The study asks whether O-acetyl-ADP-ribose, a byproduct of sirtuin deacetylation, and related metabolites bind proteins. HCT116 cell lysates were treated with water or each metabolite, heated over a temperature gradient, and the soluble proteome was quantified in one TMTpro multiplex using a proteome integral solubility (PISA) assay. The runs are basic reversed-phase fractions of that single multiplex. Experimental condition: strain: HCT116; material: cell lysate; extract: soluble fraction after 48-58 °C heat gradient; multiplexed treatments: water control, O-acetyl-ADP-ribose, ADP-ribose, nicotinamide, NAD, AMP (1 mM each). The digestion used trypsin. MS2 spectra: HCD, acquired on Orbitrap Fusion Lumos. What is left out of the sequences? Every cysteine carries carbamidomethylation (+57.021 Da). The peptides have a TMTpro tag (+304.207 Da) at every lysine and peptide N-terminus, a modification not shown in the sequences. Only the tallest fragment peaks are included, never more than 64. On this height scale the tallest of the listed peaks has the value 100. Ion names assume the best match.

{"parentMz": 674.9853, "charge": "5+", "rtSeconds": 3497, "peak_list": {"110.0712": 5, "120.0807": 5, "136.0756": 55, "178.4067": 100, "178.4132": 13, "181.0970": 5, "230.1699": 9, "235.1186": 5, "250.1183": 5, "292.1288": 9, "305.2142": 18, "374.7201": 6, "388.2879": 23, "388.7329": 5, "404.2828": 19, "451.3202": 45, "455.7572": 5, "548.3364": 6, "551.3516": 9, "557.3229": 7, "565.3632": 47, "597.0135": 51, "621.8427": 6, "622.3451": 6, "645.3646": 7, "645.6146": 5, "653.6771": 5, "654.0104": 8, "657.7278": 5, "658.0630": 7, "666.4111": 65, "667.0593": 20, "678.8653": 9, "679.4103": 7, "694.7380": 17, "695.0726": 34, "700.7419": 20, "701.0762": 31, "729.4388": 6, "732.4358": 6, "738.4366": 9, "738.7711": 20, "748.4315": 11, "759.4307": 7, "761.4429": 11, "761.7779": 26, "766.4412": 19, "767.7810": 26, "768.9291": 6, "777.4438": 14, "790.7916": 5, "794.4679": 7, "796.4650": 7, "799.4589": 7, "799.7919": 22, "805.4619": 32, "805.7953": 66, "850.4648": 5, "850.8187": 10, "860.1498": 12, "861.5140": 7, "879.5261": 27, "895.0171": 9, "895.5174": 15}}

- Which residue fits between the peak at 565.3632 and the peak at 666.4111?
  The spacing of 101.0479 matches threonine (T), whose residue mass is 101.0477.

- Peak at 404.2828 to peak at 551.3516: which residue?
  Gap: 147.0688 | Match: phenylalanine (F) | Residue mass: 147.0684

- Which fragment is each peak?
  y1 +K at 451.3202; y2 +N at 565.3632; y3 +T at 666.4111; y4 +Q at 794.4679; b1 +V at 404.2828; b2 +F at 551.3516; b3 +Q at 679.4103; b4 +S at 766.4412; b5 +L at 879.5261; b7(2+) +PH at 557.3229; b8(2+) +E at 621.8427; b9(2+) +N at 678.8653; b10(2+) +K at 895.0171; b10(3+) at 597.0135; b12(3+) +PL at 667.0593; b13(3+) +T at 700.7419; b14(3+) +L at 738.4366; b16(3+) +SN at 805.4619; y2-17 at 548.3364; y4-17 at 777.4438; y4-18(2+) at 388.7329; b4-18 at 748.4315; b5-18 at 861.5140; internal PH at 235.1186; internal YQ at 292.1288; imm. H at 110.0712; imm. F at 120.0807; imm. Y at 136.0756; tag ion at 305.2142; b8(2+) iso1 at 622.3451; b13(3+) iso1 at 701.0762; b14(3+) iso1 at 738.7711; b16(3+) iso1 at 805.7953; b10(2+) iso1 at 895.5174

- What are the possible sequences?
  VFQSLPHENKPLTLSNYQTNK (99%)

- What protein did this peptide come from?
  Cystatin-B (CSTB, P04080), residues 69 to 89.